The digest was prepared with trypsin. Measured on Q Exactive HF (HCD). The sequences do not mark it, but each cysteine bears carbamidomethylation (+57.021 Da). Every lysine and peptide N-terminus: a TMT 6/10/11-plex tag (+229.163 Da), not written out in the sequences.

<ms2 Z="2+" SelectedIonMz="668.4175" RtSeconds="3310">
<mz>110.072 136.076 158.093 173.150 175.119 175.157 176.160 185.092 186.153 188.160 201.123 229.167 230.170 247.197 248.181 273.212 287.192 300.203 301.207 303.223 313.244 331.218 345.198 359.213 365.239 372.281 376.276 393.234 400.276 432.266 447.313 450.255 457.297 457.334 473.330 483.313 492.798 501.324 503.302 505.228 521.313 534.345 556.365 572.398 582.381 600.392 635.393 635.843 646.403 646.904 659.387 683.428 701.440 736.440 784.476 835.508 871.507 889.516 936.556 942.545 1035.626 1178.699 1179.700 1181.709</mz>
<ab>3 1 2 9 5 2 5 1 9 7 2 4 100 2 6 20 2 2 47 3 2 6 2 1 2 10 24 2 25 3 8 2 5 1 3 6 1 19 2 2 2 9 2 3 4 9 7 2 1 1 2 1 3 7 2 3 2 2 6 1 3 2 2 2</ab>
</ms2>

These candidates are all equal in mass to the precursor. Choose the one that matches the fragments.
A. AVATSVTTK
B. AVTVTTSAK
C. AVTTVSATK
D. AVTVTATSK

B - AVTVTTSAK. Matched ions (b and y): 6 for A, 14 for B, 9 for C and 11 for D.

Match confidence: firm
Interpreted peaks: 230.17: cleaved tag, 301.21: b1, 400.28: b2, 376.28: y1, 273.21: a1, 501.32: b3, 372.28: a2, 600.39: b4, 534.35: y3, 447.31: y2, 635.39: y4, 736.44: y5, 483.31: b3-H2O, 936.56: y7, 582.38: b4-H2O, 701.44: b5, 835.51: y6, 572.40: a4, 1035.63: y8, 473.33: a3, 871.51: b7-H2O, 784.48: b6-H2O, 201.12: internal VT, 889.52: b7, 942.55: b8-H2O, 683.43: b5-H2O